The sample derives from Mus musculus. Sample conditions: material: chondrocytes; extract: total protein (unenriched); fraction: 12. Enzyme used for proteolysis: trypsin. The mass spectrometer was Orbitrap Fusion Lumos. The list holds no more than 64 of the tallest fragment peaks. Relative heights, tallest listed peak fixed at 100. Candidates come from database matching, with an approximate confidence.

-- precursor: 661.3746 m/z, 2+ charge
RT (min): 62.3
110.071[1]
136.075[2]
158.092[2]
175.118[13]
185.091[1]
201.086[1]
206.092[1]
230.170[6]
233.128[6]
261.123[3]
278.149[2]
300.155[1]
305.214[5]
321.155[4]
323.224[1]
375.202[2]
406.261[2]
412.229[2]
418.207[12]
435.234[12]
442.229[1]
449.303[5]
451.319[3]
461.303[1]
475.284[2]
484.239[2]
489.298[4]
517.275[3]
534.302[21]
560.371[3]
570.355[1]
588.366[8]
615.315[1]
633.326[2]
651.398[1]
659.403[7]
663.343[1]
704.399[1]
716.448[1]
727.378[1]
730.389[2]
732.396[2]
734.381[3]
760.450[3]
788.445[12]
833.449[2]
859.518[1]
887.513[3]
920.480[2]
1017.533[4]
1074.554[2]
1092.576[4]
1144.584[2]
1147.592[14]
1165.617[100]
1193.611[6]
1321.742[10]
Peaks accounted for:
* 136.075 = Y immonium
* 158.092 = y1-NH3
* 175.118 = y1
* 300.155 = int VAE
* 305.214 = intact tag
* 321.155 = y2-NH3
* 418.207 = y3-NH3
* 435.234 = y3
* 461.303 = a2
* 489.298 = b2
* 517.275 = y4-NH3
* 534.302 = y4
* 560.371 = a3
* 570.355 = b3-H2O
* 588.366 = b3
* 659.403 = b4
* 663.343 = y5
* 734.381 = y6
* 760.450 = a5
* 788.445 = b5
* 833.449 = y7
* 859.518 = a6
* 887.513 = b6
* 920.480 = y8
* 1321.742 = p
Call: (tmtpro)-PSVAEVPYR (0.99)
Formula: C54[13C]7H97N13[15N]2O17
Theoretical neutral mass: 1320.7362 Da
Matched intensity: 42%
Species: Mus musculus
Order taken from the database: P7-Y8